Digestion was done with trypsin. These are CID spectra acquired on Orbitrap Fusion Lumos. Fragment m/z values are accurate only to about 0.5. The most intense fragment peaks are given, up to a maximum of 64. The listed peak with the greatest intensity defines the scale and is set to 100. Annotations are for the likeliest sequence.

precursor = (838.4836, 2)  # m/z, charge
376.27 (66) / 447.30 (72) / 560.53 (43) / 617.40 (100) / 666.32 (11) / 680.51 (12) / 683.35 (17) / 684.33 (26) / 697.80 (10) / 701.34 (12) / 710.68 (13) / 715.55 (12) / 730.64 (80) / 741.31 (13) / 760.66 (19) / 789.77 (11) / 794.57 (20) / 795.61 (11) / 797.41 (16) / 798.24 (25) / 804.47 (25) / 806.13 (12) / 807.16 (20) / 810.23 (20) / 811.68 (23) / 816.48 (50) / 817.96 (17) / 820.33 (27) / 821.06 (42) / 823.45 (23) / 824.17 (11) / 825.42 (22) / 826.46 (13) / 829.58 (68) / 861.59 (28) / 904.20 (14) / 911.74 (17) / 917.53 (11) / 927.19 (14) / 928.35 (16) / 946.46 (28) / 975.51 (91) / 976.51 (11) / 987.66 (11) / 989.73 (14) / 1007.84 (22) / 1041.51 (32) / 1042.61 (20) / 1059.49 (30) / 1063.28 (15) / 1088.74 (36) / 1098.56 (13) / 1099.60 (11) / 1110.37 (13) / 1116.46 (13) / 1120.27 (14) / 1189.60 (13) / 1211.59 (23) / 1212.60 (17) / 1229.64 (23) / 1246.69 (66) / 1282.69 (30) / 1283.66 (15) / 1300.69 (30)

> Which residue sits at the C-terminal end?
Lysine, written K.

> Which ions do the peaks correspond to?
376.27 y1, 447.30 y2, 560.53 y3, 617.40 y4, 730.64 y5, 861.59 y6, 975.51 y7, 1088.74 y8, 1189.60 y9, 1246.69 y10, 680.51 y11++, 701.34 b7, 946.46 b9, 1059.49 b10, 1116.46 b11, 1229.64 b12, 1300.69 b13, 683.35 b7-H2O, 684.33 b7-NH3, 797.41 b8-H2O, 928.35 b9-H2O, 1041.51 b10-H2O, 1098.56 b11-H2O, 1211.59 b12-H2O, 1282.69 b13-H2O, 829.58 precursor-H2O++, 976.51 y7 iso1, 1042.61 b10-H2O iso1, 1099.60 b11-H2O iso1

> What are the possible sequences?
{"TNTIGTLNMLGLAK[+229.1629]": 0.99}

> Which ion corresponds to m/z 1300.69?
m/z 1300.69 is b13: the first 13 residues (TNTIGTLNMLGLA), charge 1+.

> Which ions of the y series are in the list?
y1, y2, y3, y4, y5, y6, y7, y8, y9, y10 and y11.

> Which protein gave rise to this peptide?
UDP-glucuronic acid decarboxylase 1 (UXS1, Q8NBZ7), residues 178 to 191.